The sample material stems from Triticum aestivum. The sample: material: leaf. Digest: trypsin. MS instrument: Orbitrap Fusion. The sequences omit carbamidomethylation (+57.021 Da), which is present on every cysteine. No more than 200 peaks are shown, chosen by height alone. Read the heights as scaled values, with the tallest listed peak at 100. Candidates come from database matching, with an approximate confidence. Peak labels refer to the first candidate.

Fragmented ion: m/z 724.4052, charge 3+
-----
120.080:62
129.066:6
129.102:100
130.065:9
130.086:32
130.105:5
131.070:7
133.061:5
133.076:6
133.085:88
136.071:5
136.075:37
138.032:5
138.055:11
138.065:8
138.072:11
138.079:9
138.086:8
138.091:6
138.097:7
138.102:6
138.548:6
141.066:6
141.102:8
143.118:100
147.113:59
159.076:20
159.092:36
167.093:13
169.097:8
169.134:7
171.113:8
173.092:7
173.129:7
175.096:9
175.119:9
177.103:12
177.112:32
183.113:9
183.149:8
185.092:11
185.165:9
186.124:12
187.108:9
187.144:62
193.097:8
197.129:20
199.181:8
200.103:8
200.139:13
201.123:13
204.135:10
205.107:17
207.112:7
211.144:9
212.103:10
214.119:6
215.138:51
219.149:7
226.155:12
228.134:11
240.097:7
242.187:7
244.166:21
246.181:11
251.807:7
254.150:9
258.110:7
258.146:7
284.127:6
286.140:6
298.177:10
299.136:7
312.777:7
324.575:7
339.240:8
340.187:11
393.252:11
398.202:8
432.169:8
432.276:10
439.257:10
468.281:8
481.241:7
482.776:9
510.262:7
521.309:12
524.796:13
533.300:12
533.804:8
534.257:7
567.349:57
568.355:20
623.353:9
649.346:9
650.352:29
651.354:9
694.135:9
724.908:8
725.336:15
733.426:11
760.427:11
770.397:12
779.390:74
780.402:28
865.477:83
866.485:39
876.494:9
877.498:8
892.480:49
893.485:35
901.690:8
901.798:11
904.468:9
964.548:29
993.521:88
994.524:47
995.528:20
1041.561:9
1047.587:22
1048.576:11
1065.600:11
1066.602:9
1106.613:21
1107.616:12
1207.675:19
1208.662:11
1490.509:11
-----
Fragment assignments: y1 +K at 147.113 | y2 +V at 246.181 | y3 +F at 393.252 | y3²⁺ at 197.129 | y4 +Q at 521.309 | y5 +E at 650.352 | y6 +E at 779.390 | y7 +L at 892.480 | y8 +T at 993.521 | y9 +L at 1106.613 | b2 +KP at 226.155 | b3 +I at 339.240 | b4 +E at 468.281 | b5 +V at 567.349 | b8 +PSN at 865.477 | b9 +V at 964.548 | b9²⁺ at 482.776 | b10 +T at 1065.600 | b10²⁺ at 533.300 | y1-H2O at 129.102 | y1-NH3 at 130.086 | b7-H2O at 733.426 | b10-H2O at 1047.587 | b10-NH3 at 1048.576 | internal-VT-CO at 173.129 | internal-VT-H2O at 183.113 | internal-PI-CO at 183.149 | internal-PS at 185.092 | internal-NV-CO at 186.124 | internal-TL-CO at 187.144 | internal-VT at 201.123 | internal-PI at 211.144 | internal-NV at 214.119 | internal-TL at 215.138 | internal-EQ-H2O at 240.097 | internal-EQ at 258.110 | internal-PSN at 299.136 | internal-PIE at 340.187 | internal-VPSN at 398.202 | internal-PIEV at 439.257 | Imm-F at 120.080 | y1-H2O M+1 at 130.105 | b10²⁺ M+1 at 533.804 | b5 M+1 at 568.355 | y5 M+1 at 651.354 | b8 M+1 at 866.485 | y7 M+1 at 893.485 | y8 M+1 at 994.524 | y8 M+2 at 995.528 | b10 M+1 at 1066.602 | y9 M+1 at 1107.616
Proposed peptides:
  KPIEVPSNVTLTLEEQFVK (confidence 0.99)
Modified residues: none | Monoisotopic mass: 2170.1885 Da | Error: +2.4 ppm | Neutral mass: 2170.194 Da | Order not shown by the fragments: K1-P2, P6-N8